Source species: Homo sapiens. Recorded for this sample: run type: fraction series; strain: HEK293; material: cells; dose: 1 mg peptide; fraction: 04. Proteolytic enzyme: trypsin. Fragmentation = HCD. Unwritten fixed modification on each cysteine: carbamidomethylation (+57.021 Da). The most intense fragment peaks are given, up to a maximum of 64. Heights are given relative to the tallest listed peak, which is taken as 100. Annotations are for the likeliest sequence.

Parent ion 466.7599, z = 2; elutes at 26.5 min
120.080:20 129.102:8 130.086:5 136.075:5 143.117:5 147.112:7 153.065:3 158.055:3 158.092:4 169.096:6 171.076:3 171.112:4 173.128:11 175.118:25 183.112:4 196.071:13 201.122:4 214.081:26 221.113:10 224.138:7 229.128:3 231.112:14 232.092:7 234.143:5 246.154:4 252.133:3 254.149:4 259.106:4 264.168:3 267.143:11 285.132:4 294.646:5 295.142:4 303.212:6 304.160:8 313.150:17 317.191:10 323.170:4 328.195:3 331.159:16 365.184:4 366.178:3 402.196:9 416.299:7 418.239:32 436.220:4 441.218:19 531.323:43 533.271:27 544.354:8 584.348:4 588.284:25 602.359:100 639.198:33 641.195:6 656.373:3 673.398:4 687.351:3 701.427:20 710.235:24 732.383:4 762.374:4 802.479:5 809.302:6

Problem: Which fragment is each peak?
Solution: 175.118 = y1 | 246.154 = y2 | 317.191 = y3 | 418.239 = y4 | 531.323 = y5 | 602.359 = y6 | 701.427 = y7 | 802.479 = y8 | 232.092 = b2 | 331.159 = b3 | 402.196 = b4 | 158.092 = y1-NH3 | 229.128 = y2-NH3 | 584.348 = y6-H2O | 214.081 = b2-H2O | 313.150 = b3-H2O | 143.117 = int. VA-CO | 171.112 = int. VA | 173.128 = int. TV-CO | 183.112 = int. TV-H2O | 201.122 = int. TV

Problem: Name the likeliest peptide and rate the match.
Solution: (+43.01)-STVALTAAR
Conf.: 0.99
Other candidates: none close

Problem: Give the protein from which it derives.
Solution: RNA cytidine acetyltransferase (NAT10, Q9H0A0), residues 278 to 286.